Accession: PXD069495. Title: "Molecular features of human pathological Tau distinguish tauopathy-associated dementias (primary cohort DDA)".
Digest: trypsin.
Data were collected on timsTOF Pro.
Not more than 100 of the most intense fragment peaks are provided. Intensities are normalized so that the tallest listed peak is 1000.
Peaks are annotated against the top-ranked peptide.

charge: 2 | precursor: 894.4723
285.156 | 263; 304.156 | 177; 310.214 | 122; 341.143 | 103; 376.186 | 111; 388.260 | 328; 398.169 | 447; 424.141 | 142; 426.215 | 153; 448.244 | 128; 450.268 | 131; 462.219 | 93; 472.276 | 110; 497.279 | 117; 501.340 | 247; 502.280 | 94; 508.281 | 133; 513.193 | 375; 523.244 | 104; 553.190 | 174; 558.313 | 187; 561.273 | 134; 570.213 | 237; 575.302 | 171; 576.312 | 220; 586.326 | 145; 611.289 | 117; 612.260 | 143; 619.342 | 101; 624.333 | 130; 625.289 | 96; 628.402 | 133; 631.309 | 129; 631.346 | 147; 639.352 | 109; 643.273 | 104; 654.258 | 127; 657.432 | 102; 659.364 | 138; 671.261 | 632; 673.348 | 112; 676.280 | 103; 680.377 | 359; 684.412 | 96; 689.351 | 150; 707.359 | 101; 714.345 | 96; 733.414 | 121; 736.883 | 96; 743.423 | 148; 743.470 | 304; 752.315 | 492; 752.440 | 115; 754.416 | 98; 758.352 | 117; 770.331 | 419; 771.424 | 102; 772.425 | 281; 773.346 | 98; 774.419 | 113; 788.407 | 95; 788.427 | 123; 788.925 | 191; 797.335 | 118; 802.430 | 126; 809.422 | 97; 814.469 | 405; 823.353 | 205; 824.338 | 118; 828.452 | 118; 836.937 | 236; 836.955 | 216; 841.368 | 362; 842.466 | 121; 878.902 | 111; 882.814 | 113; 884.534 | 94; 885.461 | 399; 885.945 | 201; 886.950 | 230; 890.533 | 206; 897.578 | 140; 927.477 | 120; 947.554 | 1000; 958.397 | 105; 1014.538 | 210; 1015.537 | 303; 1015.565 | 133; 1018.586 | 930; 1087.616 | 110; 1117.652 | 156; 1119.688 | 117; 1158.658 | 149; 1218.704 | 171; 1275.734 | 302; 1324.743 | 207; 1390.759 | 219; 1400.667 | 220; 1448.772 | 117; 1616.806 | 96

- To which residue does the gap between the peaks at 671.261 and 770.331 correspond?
  The gap comes to 99.070. The residue that fits is valine (V), residue mass 99.068.

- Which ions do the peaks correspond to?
  388.260 y3 +LQK, 501.340 y4 +L, 743.470 y6 +EL, 890.533 y7 +F, 947.554 y8 +G, 1018.586 y9 +A, 1117.652 y10 +V, 1218.704 y11 +T, 1275.734 y12 +G, 1390.759 y13 +N[+0.9840], 788.427 y15++ +QG, 836.955 y16++ +P, 341.143 b3 +DPQ, 398.169 b4 +G, 513.193 b5 +N[+0.9840], 570.213 b6 +G, 671.261 b7 +T, 770.331 b8 +V, 841.368 b9 +A, 1400.667 b14, 553.190 b6-NH3, 752.315 b8-H2O, 823.353 b9-H2O, 824.338 b9-NH3, 885.461 precursor-H2O++, 885.945 precursor-NH3++, 788.925 y15++ isotope

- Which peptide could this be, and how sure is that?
  DPQGN[+0.9840]GTVAGFELLLQK
Confidence: 99%
Other contenders: nothing close

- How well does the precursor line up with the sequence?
  Calc. m/z 894.4623, error +11.1 ppm.

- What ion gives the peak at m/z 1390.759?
  The peak at m/z 1390.759 belongs to y13, i.e. the last 13 residues (NGTVAGFELLLQK), charge 1+.

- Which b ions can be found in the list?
  b3, b4, b5, b6, b7, b8, b9 and b14.